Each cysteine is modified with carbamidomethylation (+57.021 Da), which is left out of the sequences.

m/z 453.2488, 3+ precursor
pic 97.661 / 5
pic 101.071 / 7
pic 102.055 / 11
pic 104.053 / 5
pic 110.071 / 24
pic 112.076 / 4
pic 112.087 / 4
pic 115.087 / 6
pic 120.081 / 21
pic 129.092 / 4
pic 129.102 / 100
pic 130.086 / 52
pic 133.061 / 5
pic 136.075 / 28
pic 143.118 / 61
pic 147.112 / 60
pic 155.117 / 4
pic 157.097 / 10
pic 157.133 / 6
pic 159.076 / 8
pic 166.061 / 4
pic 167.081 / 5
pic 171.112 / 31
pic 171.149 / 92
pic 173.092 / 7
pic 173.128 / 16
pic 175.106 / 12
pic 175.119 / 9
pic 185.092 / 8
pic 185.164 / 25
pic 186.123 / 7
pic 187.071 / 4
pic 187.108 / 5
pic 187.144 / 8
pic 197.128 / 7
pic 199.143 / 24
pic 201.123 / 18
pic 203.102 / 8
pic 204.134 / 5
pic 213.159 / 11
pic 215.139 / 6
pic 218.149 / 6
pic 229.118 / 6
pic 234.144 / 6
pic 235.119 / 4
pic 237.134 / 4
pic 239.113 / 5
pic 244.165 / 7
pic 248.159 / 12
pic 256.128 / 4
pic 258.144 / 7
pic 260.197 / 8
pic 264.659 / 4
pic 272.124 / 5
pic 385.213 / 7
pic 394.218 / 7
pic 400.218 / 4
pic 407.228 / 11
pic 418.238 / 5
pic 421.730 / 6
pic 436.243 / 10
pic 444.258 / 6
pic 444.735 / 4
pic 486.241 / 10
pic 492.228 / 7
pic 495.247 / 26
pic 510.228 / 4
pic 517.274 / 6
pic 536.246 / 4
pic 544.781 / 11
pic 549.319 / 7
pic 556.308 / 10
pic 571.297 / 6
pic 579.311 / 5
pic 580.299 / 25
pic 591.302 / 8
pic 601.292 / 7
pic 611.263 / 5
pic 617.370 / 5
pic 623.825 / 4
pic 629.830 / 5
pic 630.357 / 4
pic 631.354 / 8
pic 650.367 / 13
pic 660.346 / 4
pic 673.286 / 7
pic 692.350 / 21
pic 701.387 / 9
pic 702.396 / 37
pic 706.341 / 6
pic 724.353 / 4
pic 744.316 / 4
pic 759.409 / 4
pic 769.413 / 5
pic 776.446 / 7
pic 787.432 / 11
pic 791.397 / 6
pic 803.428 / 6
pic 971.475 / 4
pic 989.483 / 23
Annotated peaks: 110.071 = immonium H | 129.102 = y1-H2O | 130.086 = y1-NH3 | 147.112 = y1 | 171.149 = a2 | 175.106 = y3(2+) | 199.143 = b2 | 248.159 = y2 | 258.144 = internal-AVS | 385.213 = y7-H2O(2+) | 394.218 = y7(2+) | 436.243 = y4 | 486.241 = y9-H2O(2+) | 495.247 = y9(2+) | 544.781 = y10(2+) | 549.319 = y5 | 571.297 = b6 | 580.299 = y11(2+) | 629.830 = y12(2+) | 650.367 = y6 | 769.413 = y7-H2O | 787.432 = y7 | 791.397 = b8-H2O | 971.475 = y9-H2O | 989.483 = y9
Match: VVAVSDHTISTTK
Posterior probability: 99%
Other contenders: none close
Molecular formula: C58H100N16O21; Monoisotopic mass: 1356.7249 Da; Share of listed intensity explained: 46%; Bond coverage: 11 of 12; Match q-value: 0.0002

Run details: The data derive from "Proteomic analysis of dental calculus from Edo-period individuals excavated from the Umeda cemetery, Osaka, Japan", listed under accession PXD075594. Recorded for this sample: organism: Homo sapiens; material: dental calculus (archaeological). Digestion protease: trypsin. Fragmentation by HCD; spectra measured on Q Exactive Plus.